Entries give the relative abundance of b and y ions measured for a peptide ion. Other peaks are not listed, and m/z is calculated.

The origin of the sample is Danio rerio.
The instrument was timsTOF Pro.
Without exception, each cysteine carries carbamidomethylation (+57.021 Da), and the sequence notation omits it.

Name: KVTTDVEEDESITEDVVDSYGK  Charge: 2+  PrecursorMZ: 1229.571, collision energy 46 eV
[329.2183, 21] b3+ | [367.1976, 40] y3+ | [454.2296, 81] y4+ | [545.2930, 58] b5+ | [569.2566, 75] y5+ | [668.3250, 35] y6+ | [767.3934, 69] y7+ | [773.4040, 100] b7+ |
[882.4203, 19] y8+ | [902.4465, 40] b8+ | [1011.4630, 38] y9+ | [1017.4735, 19] b9+ | [1112.5106, 63] y10+

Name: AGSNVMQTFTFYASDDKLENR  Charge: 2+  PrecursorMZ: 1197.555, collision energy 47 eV
[330.1408, 35] b4+ | [418.2045, 52] y3+ | [429.2092, 76] b5+ | [531.2885, 40] y4+ | [560.2497, 19] b6+ | [659.3835, 100] y5+ | [774.4105, 49] y6+ | [789.3560, 17] b8+ |
[936.4244, 86] b9+ | [1184.5405, 14] b11+ | [1210.5698, 30] y10+

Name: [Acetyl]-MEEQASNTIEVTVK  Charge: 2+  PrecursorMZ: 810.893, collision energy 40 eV
[246.1812, 52] y2+ | [303.1009, 71] b2+ | [347.2289, 49] y3+ | [432.1435, 54] b3+ | [446.2973, 52] y4+ | [560.2021, 100] b4+ | [575.3399, 79] y5+ | [631.2392, 65] b5+ |
[688.4240, 39] y6+ | [718.2712, 40] b6+ | [789.4716, 13] y7+ | [903.5146, 52] y8+ | [933.3618, 26] b8+ | [990.5466, 60] y9+ | [1061.5837, 27] y10+ | [1189.6423, 26] y11+ |
[1318.6849, 11] y12+

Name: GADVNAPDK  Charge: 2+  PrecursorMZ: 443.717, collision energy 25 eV
[244.0928, 87] b3+ | [359.1925, 16] y3+ | [430.2296, 31] y4+ | [457.2041, 56] b5+ | [544.2725, 32] y5+ | [643.3409, 16] y6+ | [758.3679, 100] y7+

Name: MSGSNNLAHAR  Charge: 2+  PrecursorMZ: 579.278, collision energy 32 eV
[383.2150, 78] y3+ | [454.2521, 65] y4+ | [567.3362, 35] y5+ | [681.3791, 71] y6+ | [704.3032, 100] b7+ | [795.4220, 14] y7+ | [882.4540, 59] y8+ | [939.4755, 17] y9+ |
[1026.5076, 14] y10+

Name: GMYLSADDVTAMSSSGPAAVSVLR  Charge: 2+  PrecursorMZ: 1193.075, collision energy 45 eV
[288.2030, 71] y2+ | [352.1326, 100] b3+ | [465.2166, 61] b4+ | [474.3035, 100] y4+ | [552.2487, 97] b5+ | [573.3719, 51] y5+ | [623.2858, 56] b6+ | [644.4090, 37] y6+ |
[738.3127, 15] b7+ | [812.4988, 41] y8+ | [853.3397, 36] b8+ | [869.5203, 42] y9+ | [952.4081, 17] b9+ | [956.5524, 37] y10+ | [1053.4557, 39] b10+ | [1124.4928, 15] b11+ |
[1130.6165, 78] y12+ | [1332.6940, 36] y14+

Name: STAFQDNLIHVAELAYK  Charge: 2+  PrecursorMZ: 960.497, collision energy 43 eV
[310.1761, 25] y2+ | [381.2133, 60] y3+ | [407.1925, 42] b4+ | [494.2973, 57] y4+ | [535.2511, 59] b5+ | [694.3770, 100] y6+ | [764.3210, 13] b7+ | [793.4454, 47] y7+ |
[877.4050, 70] b8+ | [930.5043, 57] y8+ | [990.4891, 33] b9+ | [1043.5884, 43] y9+ | [1127.5480, 27] b10+ | [1226.6165, 39] b11+

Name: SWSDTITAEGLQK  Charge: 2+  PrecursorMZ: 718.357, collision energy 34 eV
[274.1186, 66] b2+ | [275.1714, 14] y2+ | [388.2554, 46] y3+ | [445.2769, 56] y4+ | [476.1776, 44] b4+ | [574.3195, 100] y5+ | [577.2253, 30] b5+ | [645.3566, 75] y6+ |
[690.3093, 38] b6+ | [746.4043, 67] y7+ | [791.3570, 27] b7+ | [859.4883, 41] y8+ | [960.5360, 13] y9+ | [1075.5630, 62] y10+ | [1161.5422, 84] b11+ | [1162.5950, 44] y11+

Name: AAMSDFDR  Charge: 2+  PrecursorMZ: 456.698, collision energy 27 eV
[274.1220, 23] b3+ | [437.2143, 69] y3+ | [552.2413, 65] y4+ | [639.2733, 100] y5+ | [770.3138, 75] y6+ | [841.3509, 35] y7+

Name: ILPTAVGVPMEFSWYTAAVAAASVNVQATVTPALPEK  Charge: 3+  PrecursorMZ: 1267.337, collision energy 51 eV
[373.2082, 100] y3+ | [478.2766, 26] y9++ | [486.2922, 14] y4+ | [496.3130, 20] b5+ | [577.8244, 20] y11++ | [595.3813, 14] b6+ | [652.4028, 11] b7+ | [654.3821, 4] y6+ |
[751.4713, 9] b8+ | [755.4298, 24] y7+ | [848.4674, 20] y17++ | [854.4982, 18] y8+ | [883.9860, 17] y18++ | [955.5459, 5] y9+ | [979.5645, 8] b10+ | [1026.5830, 13] y10+ |
[1108.6071, 5] b11+ | [1136.6128, 27] y23++ | [1154.6416, 10] y11+ | [1253.7100, 16] y12+ | [1255.6755, 8] b12+ | [1367.7529, 4] y13+ | [1466.8213, 4] y14+

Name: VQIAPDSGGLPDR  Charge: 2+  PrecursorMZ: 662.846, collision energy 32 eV
[228.1343, 36] b2+ | [341.2183, 40] b3+ | [387.1987, 21] y3+ | [412.2554, 14] b4+ | [500.2827, 22] y4+ | [509.3082, 16] b5+ | [557.3042, 10] y5+ | [614.3256, 18] y6+ |
[624.3351, 11] b6+ | [701.3577, 19] y7+ | [711.3672, 12] b7+ | [816.3846, 8] y8+ | [913.4374, 100] y9+ | [938.4942, 6] b10+ | [984.4745, 45] y10+ | [1097.5586, 15] y11+ |
[1225.6172, 4] y12+